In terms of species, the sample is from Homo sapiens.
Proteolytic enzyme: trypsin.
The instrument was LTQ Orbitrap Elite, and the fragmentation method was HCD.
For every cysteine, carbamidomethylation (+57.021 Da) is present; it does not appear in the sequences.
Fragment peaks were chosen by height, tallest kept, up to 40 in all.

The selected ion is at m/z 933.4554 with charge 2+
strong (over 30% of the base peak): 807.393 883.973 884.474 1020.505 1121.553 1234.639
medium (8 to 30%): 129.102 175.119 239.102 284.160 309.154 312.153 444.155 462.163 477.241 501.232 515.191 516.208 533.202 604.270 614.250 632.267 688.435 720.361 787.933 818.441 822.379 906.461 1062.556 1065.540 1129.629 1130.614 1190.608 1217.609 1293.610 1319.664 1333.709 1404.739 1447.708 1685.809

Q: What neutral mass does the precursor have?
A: From (m/z − 1.00728) × 2 we get 1864.896 Da.

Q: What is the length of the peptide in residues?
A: Number of residues: 20.

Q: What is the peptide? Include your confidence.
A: MGGTDAVITNVSGSVSSAGR
Match confidence: very high

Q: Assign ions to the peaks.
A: 175.119 [y1], 477.241 [y5], 720.361 [y8], 807.393 [y9], 906.461 [y10], 1020.505 [y11], 1121.553 [y12], 1234.639 [y13], 1333.709 [y14], 1404.739 [y15], 462.163 [b5], 533.202 [b6], 632.267 [b7], 1217.609 [y13-NH3], 444.155 [b5-H2O], 515.191 [b6-H2O], 604.270 [a7]

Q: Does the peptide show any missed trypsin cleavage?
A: None were missed.